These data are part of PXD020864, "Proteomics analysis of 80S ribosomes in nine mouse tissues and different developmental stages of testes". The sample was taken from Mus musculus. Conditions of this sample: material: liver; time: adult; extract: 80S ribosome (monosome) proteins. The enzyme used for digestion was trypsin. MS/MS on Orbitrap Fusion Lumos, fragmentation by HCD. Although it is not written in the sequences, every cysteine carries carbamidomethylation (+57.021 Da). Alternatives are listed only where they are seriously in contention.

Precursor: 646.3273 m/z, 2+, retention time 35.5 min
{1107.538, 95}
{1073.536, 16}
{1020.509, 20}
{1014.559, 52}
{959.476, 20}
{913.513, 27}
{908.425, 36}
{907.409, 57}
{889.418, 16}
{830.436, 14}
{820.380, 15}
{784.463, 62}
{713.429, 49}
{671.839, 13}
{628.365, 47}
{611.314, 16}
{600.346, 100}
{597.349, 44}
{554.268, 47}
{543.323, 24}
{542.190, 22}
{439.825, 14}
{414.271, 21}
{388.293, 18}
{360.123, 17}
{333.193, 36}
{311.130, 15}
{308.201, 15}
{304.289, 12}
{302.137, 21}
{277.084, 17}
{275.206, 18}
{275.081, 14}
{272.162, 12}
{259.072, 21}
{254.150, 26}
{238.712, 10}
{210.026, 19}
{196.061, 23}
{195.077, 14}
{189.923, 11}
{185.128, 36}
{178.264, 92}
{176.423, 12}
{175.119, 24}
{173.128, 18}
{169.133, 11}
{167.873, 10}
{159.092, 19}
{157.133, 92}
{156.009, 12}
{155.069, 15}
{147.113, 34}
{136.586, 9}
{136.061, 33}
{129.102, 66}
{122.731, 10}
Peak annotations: {"147.11": "y1 +K", "333.19": "y2 +W", "820.38": "y6", "907.41": "y7 +S", "1020.51": "y8 +I", "1107.54": "y9 +S", "554.27": "y9²⁺", "185.13": "b2 +AI", "272.16": "b3 +S", "830.44": "b8", "959.48": "b9 +E", "129.10": "y1-H2O", "889.42": "y7-H2O", "254.15": "b3-H2O", "157.13": "a2", "159.09": "immonium W"}
Putative peptide: AISISKDDEWK
Probability correct: 0.99
Explained intensity: 37%
Cleavages seen: 7 of 10
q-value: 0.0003
Source protein: Cytochrome P450 3A11 (Cyp3a11, Q64459)
Residues: 117-127
Species: Mus musculus
Precursor neutral mass: 1290.640 Da
Further peaks fit a co-eluting peptide: EM(ox)TEALGPGTIR (2+), giving y1 175.12, b2 277.08, y5 543.32, y6 600.35, y7 713.43, y9 913.51, y10 1014.56